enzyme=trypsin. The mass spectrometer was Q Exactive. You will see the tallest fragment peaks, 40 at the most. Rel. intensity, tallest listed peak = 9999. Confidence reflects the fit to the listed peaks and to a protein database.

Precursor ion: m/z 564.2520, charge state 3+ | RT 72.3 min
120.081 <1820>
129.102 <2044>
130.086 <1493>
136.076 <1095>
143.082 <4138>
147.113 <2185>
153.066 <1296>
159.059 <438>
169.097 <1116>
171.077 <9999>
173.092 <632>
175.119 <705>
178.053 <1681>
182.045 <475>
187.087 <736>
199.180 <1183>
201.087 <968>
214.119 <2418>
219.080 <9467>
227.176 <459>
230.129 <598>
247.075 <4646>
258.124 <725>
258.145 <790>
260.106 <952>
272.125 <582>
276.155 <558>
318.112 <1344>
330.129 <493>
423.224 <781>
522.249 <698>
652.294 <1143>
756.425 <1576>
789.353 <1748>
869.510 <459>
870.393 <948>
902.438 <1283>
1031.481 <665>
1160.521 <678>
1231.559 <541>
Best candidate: no reliable match
Observed mass: 1689.734 Da